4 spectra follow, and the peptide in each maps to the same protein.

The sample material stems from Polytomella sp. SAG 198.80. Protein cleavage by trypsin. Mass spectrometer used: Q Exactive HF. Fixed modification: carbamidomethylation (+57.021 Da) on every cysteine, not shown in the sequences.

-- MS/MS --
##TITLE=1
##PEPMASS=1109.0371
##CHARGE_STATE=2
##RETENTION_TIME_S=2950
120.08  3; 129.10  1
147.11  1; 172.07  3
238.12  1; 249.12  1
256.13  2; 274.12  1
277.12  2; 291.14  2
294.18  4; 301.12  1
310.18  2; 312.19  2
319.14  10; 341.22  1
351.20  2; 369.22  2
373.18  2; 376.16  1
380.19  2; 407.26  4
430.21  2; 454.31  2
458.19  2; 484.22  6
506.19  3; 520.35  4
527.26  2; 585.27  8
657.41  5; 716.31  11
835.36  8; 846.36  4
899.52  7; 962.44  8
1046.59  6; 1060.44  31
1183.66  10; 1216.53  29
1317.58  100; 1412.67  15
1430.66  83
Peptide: FENDANNGTAHFLEHLLFK 99%
Annotation:
y1 147.11
y2 294.18
y3 407.26
y4 520.35
y5 657.41
y7 899.52
y8 1046.59
y9 1183.66
b2 277.12
b4 506.19
b13++ 716.31
b17++ 962.44
y1-H2O 129.10
a2 249.12
imm. F 120.08

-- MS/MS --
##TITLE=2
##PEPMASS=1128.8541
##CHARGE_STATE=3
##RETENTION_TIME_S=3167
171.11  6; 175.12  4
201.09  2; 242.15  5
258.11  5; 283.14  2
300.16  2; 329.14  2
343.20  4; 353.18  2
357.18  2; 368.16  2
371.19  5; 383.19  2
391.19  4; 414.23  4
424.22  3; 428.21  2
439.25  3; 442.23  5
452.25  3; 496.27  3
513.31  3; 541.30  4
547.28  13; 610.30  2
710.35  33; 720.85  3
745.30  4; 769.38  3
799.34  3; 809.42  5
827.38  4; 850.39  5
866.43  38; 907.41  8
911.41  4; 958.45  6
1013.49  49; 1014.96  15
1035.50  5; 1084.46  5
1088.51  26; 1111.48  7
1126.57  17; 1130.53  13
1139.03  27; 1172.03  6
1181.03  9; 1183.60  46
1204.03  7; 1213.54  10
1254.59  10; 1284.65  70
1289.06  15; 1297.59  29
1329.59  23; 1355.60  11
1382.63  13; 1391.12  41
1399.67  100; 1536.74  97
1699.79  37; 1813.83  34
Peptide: VAAEGLADSFM(ox)TFNTNYHDTGLFGVYGVTDR 99%
Annotation:
y1 175.12
y3 391.19
y5 547.28
y6 710.35
y7 809.42
y8 866.43
y9 1013.49
y10 1126.57
y11 1183.60
y12 1284.65
y13 1399.67
y14 1536.74
y15 1699.79
y15++ 850.39
y16 1813.83
y16++ 907.41
y18++ 1014.96
y19++ 1088.51
y20++ 1139.03
y23++ 1329.59
b2 171.11
b3 242.15
b4 371.19
b5 428.21
b6 541.30
y13-NH3 1382.63
y20-NH3++ 1130.53
y21-NH3++ 1204.03
y23-CH4SO++ 1297.59
b4-H2O 353.18
a4 343.20
internal-AE 201.09
internal-AEG 258.11
internal-EGL 300.16
internal-AAEG 329.14
internal-GLAD 357.18

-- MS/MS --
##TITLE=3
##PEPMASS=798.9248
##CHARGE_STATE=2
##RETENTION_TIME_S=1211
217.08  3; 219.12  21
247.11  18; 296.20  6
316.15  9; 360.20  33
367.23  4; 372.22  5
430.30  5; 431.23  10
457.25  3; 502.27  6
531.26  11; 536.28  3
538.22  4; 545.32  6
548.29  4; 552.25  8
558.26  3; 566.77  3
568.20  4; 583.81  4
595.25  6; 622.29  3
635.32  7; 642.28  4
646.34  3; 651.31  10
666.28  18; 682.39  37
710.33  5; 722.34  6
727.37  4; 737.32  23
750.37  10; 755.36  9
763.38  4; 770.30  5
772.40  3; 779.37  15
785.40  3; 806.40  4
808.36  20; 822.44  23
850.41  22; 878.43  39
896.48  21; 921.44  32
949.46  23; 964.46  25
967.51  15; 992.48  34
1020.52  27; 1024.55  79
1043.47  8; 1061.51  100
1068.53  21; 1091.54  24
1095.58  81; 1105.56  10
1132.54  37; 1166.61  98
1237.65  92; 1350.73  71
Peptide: M(ox)VLAAAGAVDHDALVK 99%
Annotation:
y4 430.30
y5 545.32
y6 682.39
y8 896.48
y9 967.51
y10 1024.55
y11 1095.58
y11++ 548.29
y12 1166.61
y12++ 583.81
y13 1237.65
y14 1350.73
b2 247.11
b3 360.20
b4 431.23
b5 502.27
b3-CH4SO 296.20
b4-CH4SO 367.23
a2 219.12
Likely co-fragmented peptide: TDVFAPSGGGASQLCK (2+, m/z 797.88): b2 217.08, b3 316.15, y5 635.32, y7 763.38, y11 1061.51, y12 1132.54

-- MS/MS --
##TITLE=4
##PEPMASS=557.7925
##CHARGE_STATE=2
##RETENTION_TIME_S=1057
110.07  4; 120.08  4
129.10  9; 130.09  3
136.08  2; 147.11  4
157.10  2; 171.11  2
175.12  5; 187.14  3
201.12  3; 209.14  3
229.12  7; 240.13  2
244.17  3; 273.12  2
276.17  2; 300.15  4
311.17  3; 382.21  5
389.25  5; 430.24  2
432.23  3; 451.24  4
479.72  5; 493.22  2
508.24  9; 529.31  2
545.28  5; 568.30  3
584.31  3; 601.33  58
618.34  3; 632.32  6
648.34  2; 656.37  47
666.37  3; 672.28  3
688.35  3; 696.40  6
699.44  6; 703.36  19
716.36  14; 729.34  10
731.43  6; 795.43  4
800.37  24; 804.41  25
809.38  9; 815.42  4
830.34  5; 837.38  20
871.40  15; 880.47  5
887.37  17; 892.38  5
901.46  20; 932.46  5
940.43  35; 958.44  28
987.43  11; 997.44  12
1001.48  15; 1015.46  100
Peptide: IDAVDPDTIR 99%
Annotation:
y1 175.12
y3 389.25
y5 601.33
y6 716.36
y7 815.42
y9 1001.48
b2 229.12
b3 300.15
y5-NH3 584.31
a2 201.12

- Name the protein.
  mitochondrial processing peptidase (PPAR00522_LOCUS13793, A0A7S0V6E6, Polytomella parva).

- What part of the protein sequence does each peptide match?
  FENDANNGTAHFLEHLLFK (92-110), MVLAAAGAVDHDALVK (240-255), VAAEGLADSFMTFNTNYHDTGLFGVYGVTDR (346-376), IDAVDPDTIR (447-456).

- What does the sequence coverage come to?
  76 of its 494 residues (15%).